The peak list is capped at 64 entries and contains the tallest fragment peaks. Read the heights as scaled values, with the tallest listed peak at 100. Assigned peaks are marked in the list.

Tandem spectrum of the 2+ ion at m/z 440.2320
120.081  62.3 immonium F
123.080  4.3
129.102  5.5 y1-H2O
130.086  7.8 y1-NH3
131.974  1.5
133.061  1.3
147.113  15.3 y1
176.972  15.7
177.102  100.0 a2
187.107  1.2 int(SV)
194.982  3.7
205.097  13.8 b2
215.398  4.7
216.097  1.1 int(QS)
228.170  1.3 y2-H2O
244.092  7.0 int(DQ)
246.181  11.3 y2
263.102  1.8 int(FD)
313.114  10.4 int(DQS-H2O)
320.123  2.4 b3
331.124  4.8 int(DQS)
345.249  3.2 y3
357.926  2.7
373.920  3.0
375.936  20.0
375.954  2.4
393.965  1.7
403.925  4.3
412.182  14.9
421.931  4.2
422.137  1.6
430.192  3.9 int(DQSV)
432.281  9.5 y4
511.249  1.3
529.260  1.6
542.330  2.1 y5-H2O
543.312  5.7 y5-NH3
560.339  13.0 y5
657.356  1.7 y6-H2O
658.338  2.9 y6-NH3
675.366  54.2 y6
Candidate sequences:
1. GFDQSVVK (very high)
Modifications: none | Molecular formula: C39H62N10O13 | Error: -0.4 ppm | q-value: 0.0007 | Protein match: Elongation factor G 1 (fusA, P28371) | Location: 542-549 | Species: Synechocystis sp. | Measured neutral mass: 878.449 Da | Order not shown by the fragments: G1-F2

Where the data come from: Origin (species): Synechocystis sp. PCC 6803. The study combined ribosome profiling and deep proteomics to identify nested genes in the cyanobacterium Synechocystis sp. PCC 6803. FLAG-tagged proteins, including nested-gene products and their host-gene products, with sfGFP-FLAG as control, were expressed from a rhamnose-inducible plasmid and subjected to anti-FLAG co-immunoprecipitation in triplicate. Sample conditions: strain: PCC 6803 wild type; material: cells; genotype: wild type carrying rhamnose-inducible FLAG-tagged protein plasmid; medium: CD medium, high-density cultivation; time: 24 h after rhamnose induction; extract: anti-FLAG co-immunoprecipitation eluate. Digestion protease: trypsin. The instrument in this experiment was Q Exactive HF. Charge deconvolution was applied to those fragments whose charge was readable.